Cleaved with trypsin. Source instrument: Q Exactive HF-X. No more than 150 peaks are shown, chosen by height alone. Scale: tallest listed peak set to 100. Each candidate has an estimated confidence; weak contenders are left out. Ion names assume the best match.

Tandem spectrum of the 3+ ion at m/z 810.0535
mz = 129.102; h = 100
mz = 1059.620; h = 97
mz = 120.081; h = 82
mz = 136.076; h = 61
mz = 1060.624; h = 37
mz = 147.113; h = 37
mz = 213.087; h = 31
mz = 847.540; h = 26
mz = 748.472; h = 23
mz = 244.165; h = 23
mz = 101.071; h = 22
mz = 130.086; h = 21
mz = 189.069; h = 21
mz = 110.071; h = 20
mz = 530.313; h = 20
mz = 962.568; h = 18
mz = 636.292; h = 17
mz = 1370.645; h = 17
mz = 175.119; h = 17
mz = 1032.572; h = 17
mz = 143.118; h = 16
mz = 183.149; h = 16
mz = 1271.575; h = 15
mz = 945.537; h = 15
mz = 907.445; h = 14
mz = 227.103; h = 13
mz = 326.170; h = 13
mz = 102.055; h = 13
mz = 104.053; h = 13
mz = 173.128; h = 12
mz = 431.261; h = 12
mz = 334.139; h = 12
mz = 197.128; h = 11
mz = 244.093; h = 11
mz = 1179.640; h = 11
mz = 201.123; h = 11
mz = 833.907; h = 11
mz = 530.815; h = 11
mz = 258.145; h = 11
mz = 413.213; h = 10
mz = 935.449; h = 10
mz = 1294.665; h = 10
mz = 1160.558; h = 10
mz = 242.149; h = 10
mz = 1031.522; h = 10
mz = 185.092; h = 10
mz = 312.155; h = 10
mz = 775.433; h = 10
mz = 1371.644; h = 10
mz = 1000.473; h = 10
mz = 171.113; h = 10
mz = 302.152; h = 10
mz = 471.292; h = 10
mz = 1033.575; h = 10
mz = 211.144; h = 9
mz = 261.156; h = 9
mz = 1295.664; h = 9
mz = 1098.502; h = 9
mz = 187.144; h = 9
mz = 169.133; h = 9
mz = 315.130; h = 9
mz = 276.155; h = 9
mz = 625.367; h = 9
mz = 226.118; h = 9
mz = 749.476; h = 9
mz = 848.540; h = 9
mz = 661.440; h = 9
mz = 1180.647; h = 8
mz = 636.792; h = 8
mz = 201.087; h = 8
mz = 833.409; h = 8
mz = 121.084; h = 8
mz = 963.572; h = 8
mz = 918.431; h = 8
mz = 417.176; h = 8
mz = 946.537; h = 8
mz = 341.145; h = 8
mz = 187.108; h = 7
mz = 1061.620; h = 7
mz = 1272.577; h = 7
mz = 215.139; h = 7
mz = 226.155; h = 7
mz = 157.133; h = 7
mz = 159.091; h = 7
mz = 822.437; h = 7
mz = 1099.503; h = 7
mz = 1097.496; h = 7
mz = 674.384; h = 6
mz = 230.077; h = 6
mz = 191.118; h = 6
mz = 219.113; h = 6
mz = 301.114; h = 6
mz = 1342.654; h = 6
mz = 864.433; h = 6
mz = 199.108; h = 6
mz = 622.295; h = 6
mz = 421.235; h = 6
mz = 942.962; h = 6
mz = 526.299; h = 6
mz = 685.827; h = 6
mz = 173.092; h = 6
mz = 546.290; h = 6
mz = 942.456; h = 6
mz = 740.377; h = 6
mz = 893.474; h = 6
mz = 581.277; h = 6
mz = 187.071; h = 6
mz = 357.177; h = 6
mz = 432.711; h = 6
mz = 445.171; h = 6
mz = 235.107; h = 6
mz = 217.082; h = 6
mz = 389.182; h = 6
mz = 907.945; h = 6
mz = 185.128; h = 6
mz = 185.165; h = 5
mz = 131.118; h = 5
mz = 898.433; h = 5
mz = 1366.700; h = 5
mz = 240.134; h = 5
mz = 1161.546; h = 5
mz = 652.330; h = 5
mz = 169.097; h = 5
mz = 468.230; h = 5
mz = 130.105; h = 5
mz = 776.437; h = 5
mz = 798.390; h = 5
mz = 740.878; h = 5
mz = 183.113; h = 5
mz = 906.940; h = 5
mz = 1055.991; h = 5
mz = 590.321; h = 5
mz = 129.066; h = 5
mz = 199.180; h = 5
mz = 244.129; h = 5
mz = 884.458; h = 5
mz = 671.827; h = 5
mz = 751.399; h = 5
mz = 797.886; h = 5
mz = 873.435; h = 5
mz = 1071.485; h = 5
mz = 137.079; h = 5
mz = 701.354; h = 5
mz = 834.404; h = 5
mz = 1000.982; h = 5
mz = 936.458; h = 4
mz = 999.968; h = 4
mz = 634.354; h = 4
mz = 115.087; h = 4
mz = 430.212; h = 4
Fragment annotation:
147.113	y1 +K
431.261	y4 +NGL
546.290	y5 +D
674.384	y6 +K
775.433	y7 +T
945.537	y9 +GL
1032.572	y10 +S
1179.640	y11 +F
590.321	y11(2+)
1294.665	y12 +D
740.377	y14(2+) +NA
797.886	y15(2+) +D
833.409	y16(2+) +A
906.940	y17(2+) +F
942.456	y18(2+) +A
999.968	y19(2+) +D
189.069	b2 +MG
302.152	b3 +I
430.212	b4 +Q
129.102	y1-18
130.086	y1-17
898.433	y17-17(2+)
240.134	internal SGL-18
258.145	internal SGL
301.114	internal ADN
315.130	internal QDA
334.139	internal DAF
357.177	internal IQD
101.071	Q immonium
104.053	M immonium
120.081	F immonium
121.084	F immonium+i
130.105	y1-18+i
740.878	y14(2+)+i
776.437	y7+i
798.390	y15(2+)+i
833.907	y16(2+)+i
834.404	y16(2+)+2i
942.962	y18(2+)+i
946.537	y9+i
1000.473	y19(2+)+i
1000.982	y19(2+)+2i
1033.575	y10+i
1180.647	y11+i
1295.664	y12+i
Candidate: MGIQDAFADNADFSGLTKDNGLK (prob. 0.99)
Chemical formula: C104H162N28O37S
Residues whose order the peaks leave open: M1-G2, N10-A11, G15-L16, N20-L22